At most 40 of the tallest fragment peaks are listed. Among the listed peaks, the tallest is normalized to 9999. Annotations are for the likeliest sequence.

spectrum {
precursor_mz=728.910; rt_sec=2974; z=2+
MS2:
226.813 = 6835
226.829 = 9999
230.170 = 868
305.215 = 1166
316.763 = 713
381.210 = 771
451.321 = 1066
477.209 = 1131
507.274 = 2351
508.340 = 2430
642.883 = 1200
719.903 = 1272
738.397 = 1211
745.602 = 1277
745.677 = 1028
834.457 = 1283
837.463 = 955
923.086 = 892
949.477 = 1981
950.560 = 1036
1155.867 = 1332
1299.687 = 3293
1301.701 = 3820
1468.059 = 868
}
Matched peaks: y2 508.340 | b2 507.274 | b6 949.477 | b5 834.457 | p-H2O++ 719.903 | y4 738.397 | tag ion 305.215 | y1 451.321 | y6 950.560 | y5 837.463
Interpretation: (+304.21)-SDLVN(+0.98)DGK(+304.21), 0.99
Mods: a TMTpro tag on the N-terminus, deamidation on N5 and a TMTpro tag on K8; Elemental formula: C50[13C]14H107N11[15N]4O22; Explained intensity: 30%; Bonds covered: 6 of 7; Precursor neutral mass: 1455.805 Da; Order not fixed by the main ion series: S1-D2

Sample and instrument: Protease for the digest: trypsin. The instrument was Orbitrap Fusion Lumos.